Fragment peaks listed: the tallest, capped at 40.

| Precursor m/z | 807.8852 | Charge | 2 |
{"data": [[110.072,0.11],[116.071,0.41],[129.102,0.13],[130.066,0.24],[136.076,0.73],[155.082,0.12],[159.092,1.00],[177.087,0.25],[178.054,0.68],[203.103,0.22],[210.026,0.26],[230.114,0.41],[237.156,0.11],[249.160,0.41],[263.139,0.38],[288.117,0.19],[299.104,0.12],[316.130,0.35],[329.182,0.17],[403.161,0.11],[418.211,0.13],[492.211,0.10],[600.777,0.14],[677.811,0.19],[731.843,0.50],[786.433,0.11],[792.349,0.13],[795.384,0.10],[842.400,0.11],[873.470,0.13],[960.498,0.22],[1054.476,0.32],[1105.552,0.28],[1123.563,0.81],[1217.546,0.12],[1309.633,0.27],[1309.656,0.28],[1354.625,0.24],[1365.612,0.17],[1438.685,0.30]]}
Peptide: TQVKESLSSYWESA
Posterior probability: 0.99
Competing matches: -
Modifications: none
Precursor error: -0.9 ppm
Cleavages seen: 8 of 13
From protein: Apolipoprotein C-II (APOC2, P02655)
Species: Homo sapiens
Precursor neutral mass: 1613.756 Da
Order not shown by the fragments: T1-Q2, K4-L7, S13-A14
Identified fragments: 136.076 Imm-Y, 159.092 Imm-W, 177.087 y2+, 230.114 b2+, 288.117 y3-H2O+, 316.130 WE internal, 329.182 b3+, 403.161 WES internal, 492.211 y4+, 786.433 b7+, 873.470 b8+, 960.498 b9+, 1105.552 b10-H2O+, 1123.563 b10+, 1309.633 b11+, 1438.685 b12+

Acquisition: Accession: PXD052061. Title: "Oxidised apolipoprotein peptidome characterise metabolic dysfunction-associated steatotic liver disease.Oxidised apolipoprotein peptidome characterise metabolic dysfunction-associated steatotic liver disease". Source organism: Homo sapiens. Conditions of this sample: material: serum. The samples were not digested with a protease. The instrument was Q Exactive.